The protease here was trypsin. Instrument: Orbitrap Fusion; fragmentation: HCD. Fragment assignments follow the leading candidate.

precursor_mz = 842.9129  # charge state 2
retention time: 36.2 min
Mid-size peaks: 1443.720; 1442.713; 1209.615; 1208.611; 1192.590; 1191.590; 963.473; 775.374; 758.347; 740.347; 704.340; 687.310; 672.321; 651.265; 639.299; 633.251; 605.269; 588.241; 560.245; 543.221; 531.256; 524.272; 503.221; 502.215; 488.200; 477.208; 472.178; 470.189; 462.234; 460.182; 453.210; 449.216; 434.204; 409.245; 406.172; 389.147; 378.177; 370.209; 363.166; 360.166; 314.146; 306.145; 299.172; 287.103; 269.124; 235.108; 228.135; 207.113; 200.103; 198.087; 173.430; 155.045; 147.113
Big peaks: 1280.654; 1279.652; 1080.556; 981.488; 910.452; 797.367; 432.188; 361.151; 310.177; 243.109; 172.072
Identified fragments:
y1 147.11
y2 310.18
y3 409.25
y4 524.27
y5 639.30
y6 740.35
y7 797.37
y8 910.45
y9 981.49
b2 172.07
b7 704.34
b8 775.37
y9-H2O 963.47
b2-NH3 155.05
b7-NH3 687.31
b8-NH3 758.35
internal-YAQ 363.17
internal-NGYA 406.17
Call: GNGYAQIAIGTDDVYK (99%)
Molecular formula: C74H113N19O26 | Intensity explained: 42% | Bond coverage: 10 of 15 | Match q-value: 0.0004 | Order not fixed by the main ion series: G1-N2, G3-I7